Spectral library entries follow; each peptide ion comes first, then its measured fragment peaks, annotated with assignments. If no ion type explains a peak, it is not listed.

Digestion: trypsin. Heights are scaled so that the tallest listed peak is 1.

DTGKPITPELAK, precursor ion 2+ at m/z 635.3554
(868.514 1.00) = y8
(129.102 0.62) = y1-H2O
(186.123 0.39) = internal-GK
(1269.712 0.29) = precursor
(557.330 0.19) = y5
(147.112 0.10) = y1
(658.377 0.09) = y6
(939.479 0.07) = b9
(218.149 0.06) = y2
(651.373 0.05) = internal-PITPEL
(189.089 0.04) = a2
(771.463 0.04) = y7
(331.234 0.04) = y3
(713.385 0.04) = b7
(1154.682 0.04) = y11
(256.095 0.03) = b3-H2O
(538.290 0.03) = internal-PITPE
(411.224 0.03) = internal-PELA
(312.193 0.03) = internal-PIT
(850.510 0.03) = y8-H2O
(384.187 0.03) = b4-H2O
(287.172 0.03) = internal-TGK
(695.374 0.02) = b7-H2O
(201.123 0.02) = y2-NH3
Probability correct: 99%

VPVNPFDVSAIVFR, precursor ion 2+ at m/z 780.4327
(1150.624 1.00) = y10
(1264.666 0.41) = y11
(197.128 0.30) = b2
(175.119 0.27) = y1
(311.171 0.24) = internal-PVN
(120.080 0.23) = F immonium
(906.510 0.23) = y8
(791.482 0.18) = y7
(1363.735 0.16) = y12
(1053.561 0.16) = y9
(692.411 0.14) = y6
(410.238 0.13) = b4
Probability correct: 99%